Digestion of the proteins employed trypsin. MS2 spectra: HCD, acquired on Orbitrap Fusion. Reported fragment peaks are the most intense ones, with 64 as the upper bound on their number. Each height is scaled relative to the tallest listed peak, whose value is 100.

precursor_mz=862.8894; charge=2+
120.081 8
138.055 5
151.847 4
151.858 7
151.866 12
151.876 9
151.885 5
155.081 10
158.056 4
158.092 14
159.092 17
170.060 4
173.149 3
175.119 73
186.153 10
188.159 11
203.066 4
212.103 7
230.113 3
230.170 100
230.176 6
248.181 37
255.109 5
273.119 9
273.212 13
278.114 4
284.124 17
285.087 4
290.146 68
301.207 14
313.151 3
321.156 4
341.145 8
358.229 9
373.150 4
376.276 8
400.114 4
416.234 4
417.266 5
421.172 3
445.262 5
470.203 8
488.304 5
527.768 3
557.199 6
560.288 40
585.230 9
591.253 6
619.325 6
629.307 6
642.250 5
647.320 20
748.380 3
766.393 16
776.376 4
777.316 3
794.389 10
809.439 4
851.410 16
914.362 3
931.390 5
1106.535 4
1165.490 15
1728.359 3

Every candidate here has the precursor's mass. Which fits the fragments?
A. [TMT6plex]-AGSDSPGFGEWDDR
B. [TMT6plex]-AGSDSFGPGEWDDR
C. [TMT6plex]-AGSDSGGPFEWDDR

B

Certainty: 99%
Labelled peaks: F immonium = 120.081; GP internal = 155.081; y_1-NH3 = 158.092; W immonium = 159.092; y_1 = 175.119; SD internal = 203.066; GPG internal = 212.103; tag ion = 230.170; y_2-NH3 = 273.119; a_1 = 273.212; PGE internal = 284.124; y_2 = 290.146; b_1 = 301.207; GPGE internal = 341.145; b_2 = 358.229; GEW internal = 373.150; a_3 = 417.266; b_3 = 445.262; PGEW internal = 470.203; b_4 = 560.288; PGEWD internal = 585.230; y_4 = 591.253; a_5 = 619.325; b_5-H2O = 629.307; b_5 = 647.320; a_6 = 766.393; b_6-H2O = 776.376; y_6 = 777.316; b_6 = 794.389; b_7 = 851.410; y_8-NH3 = 914.362; y_8 = 931.390; y_10 = 1165.490